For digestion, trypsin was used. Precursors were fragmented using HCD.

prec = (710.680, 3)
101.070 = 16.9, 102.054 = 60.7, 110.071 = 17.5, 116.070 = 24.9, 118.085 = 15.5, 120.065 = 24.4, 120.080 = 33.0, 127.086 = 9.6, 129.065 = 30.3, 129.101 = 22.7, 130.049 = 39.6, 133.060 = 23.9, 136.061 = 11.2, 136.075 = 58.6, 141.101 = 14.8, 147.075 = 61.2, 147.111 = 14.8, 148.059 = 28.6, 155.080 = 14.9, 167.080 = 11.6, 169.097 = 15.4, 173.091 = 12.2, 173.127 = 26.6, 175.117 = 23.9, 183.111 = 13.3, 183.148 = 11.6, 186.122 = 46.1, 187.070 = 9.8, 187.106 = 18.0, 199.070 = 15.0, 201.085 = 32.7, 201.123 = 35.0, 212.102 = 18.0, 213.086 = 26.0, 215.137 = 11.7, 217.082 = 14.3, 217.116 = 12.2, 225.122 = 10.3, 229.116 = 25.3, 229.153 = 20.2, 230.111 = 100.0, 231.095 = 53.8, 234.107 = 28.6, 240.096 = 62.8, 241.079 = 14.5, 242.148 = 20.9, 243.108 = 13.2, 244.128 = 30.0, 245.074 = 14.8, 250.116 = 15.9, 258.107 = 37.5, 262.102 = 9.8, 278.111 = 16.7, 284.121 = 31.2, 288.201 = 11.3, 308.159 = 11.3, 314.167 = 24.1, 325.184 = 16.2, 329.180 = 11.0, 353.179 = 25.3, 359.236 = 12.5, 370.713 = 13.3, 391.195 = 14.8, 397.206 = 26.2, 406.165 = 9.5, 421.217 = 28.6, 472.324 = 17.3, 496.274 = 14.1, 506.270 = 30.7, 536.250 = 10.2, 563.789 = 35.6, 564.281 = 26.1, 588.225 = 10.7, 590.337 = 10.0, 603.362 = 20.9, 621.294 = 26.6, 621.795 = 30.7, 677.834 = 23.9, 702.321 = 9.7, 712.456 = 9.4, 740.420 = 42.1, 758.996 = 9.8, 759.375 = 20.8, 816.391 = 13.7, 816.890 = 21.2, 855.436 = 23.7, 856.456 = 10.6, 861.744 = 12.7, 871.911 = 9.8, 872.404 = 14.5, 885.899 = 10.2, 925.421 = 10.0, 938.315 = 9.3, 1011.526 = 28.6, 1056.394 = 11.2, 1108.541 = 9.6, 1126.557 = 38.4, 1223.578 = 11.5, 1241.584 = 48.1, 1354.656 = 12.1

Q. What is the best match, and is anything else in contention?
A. EQLQNYLDN[Deamidated]GVDHMLALR
Confidence: 0.99

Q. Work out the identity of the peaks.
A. 101.070 = imm. Q; 102.054 = a1; 110.071 = imm. H; 136.075 = imm. Y; 175.117 = y1; 230.111 = a2; 240.096 = b2-H2O; 241.079 = b2-NH3; 258.107 = b2; 288.201 = y2; 353.179 = b3-H2O; 359.236 = y3; 370.713 = y6^2; 391.195 = int. NYL; 472.324 = y4; 506.270 = y9^2; 563.789 = y10^2; 603.362 = y5; 621.294 = y11^2; 621.795 = y11^2 isotope; 677.834 = y12^2; 740.420 = y6; 759.375 = y13^2; 816.391 = y14^2; 816.890 = y14^2 isotope; 855.436 = y7; 871.911 = y15-NH3^2; 872.404 = b7-NH3; 1011.526 = y9; 1108.541 = y10-H2O; 1126.557 = y10; 1223.578 = y11-H2O; 1241.584 = y11; 1354.656 = y12

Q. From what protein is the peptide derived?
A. Methylenetetrahydrofolate reductase (GXM18_01110, A0ABX6J296), residues 88 to 105.

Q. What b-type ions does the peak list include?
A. b2.